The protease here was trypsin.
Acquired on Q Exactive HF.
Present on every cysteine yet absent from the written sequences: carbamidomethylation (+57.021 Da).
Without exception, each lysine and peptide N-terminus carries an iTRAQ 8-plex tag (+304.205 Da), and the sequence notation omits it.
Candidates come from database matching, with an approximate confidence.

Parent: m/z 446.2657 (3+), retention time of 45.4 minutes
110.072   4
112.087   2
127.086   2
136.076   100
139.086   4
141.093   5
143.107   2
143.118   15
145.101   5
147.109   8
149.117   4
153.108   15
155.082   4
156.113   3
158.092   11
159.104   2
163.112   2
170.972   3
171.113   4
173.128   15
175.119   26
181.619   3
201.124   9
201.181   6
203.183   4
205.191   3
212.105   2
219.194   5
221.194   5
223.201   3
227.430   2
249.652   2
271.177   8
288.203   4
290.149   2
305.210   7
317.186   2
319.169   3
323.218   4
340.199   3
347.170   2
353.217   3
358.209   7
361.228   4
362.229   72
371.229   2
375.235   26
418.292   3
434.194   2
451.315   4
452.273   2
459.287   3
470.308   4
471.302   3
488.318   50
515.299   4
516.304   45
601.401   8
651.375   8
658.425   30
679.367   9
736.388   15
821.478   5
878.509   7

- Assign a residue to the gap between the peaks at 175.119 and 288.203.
  Difference 113.084, in line with leucine or isoleucine (L/I) (residue mass 113.084).

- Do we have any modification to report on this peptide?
  No, none.

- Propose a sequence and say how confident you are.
  GPGYGILSIR
Estimated confidence: 99%
Close rivals: none found

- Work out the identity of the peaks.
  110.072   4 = unknown
112.087   2 = immonium R-NH3
127.086   2 = int(PG-CO)
136.076   100 = immonium Y
139.086   4 = unknown
141.093   5 = unknown
143.107   2 = unknown
143.118   15 = int(GI-CO)
145.101   5 = unknown
147.109   8 = unknown
149.117   4 = unknown
153.108   15 = unknown
155.082   4 = int(PG)
156.113   3 = unknown
158.092   11 = y1-NH3
159.104   2 = unknown
163.112   2 = unknown
170.972   3 = unknown
171.113   4 = int(GI)
173.128   15 = int(LS-CO)
175.119   26 = y1
181.619   3 = unknown
201.124   9 = int(LS)
201.181   6 = unknown
203.183   4 = unknown
205.191   3 = unknown
212.105   2 = unknown
219.194   5 = unknown
221.194   5 = unknown
223.201   3 = unknown
227.430   2 = unknown
249.652   2 = unknown
271.177   8 = y2-NH3
288.203   4 = y2
290.149   2 = unknown
305.210   7 = cleaved tag
317.186   2 = unknown
319.169   3 = unknown
323.218   4 = unknown
340.199   3 = unknown
347.170   2 = unknown
353.217   3 = unknown
358.209   7 = y3-NH3
361.228   4 = unknown
362.229   72 = b1
371.229   2 = int(GILS)
375.235   26 = y3
418.292   3 = unknown
434.194   2 = unknown
451.315   4 = unknown
452.273   2 = unknown
459.287   3 = b2
470.308   4 = y4-H2O
471.302   3 = unknown
488.318   50 = y4
515.299   4 = unknown
516.304   45 = b3
601.401   8 = y5
651.375   8 = a4
658.425   30 = y6
679.367   9 = b4
736.388   15 = b5
821.478   5 = y7
878.509   7 = y8

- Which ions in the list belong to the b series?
  b1, b2, b3, b4 and b5.

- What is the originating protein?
  2-oxoisovalerate dehydrogenase subunit alpha (A0A8C2SF04), residues 353 to 362; number of other genes with the same peptide: 3.

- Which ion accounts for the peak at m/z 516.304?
  That peak, m/z 516.304, is b3: the first 3 residues (GPG), charge 1+.